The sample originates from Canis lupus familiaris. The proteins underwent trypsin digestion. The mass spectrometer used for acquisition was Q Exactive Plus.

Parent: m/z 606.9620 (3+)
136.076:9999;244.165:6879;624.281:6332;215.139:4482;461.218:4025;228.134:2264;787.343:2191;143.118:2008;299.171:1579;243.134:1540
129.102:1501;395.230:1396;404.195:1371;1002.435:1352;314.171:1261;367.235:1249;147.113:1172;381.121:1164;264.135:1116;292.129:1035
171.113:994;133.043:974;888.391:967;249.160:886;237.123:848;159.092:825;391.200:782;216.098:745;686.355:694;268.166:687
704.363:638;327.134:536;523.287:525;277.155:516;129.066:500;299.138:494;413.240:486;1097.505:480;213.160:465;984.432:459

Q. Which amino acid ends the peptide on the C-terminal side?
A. Lysine, K.

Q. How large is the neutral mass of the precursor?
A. M = (m/z − 1.00728) × 3 = 1817.864 Da.

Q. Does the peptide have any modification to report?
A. Yes. To be listed: carbamidomethylation on C13.

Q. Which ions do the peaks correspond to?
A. 147.11 is y1+ +K; 244.17 is y2+ +P; 404.20 is y3+ +C[Carbamidomethyl]; 461.22 is y4+ +G; 624.28 is y5+ +Y; 787.34 is y6+ +Y; 888.39 is y7+ +T; 1002.44 is y8+ +N; 243.13 is b2+ +EL; 314.17 is b3+ +A; 413.24 is b4+ +V; 704.36 is b6+ +QY; 129.10 is y1-H2O+; 984.43 is y8-H2O+; 1097.51 is y9-H2O+; 395.23 is b4-H2O+; 523.29 is b5-H2O+; 686.36 is b6-H2O+; 215.14 is a2+; 143.12 is AV-CO internal; 171.11 is AV internal; 216.10 is NT internal; 228.13 is VQ internal; 249.16 is YL-CO internal; 264.14 is QY-CO internal; 277.16 is YL internal; 292.13 is QY internal; 299.14 is YY-CO internal; 299.17 is AVQ internal; 327.13 is YY internal; 381.12 is YGC[Carbamidomethyl] internal; 391.20 is VQY internal; 133.04 is imm C(cam); 136.08 is imm Y

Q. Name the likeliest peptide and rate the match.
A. ELAVQYLNTYYGC[Carbamidomethyl]PK
Assignment confidence: firm, 99%
Also possible: nothing close

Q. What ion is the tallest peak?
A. Ion imm Y is the peak at m/z 136.076: the immonium ion of tyrosine.

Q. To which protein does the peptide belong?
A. 72 kDa type IV collagenase (A0A8C0S3U9), residues 333 to 347 (other genes whose proteins hold it: 3).

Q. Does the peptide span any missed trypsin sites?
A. No, none.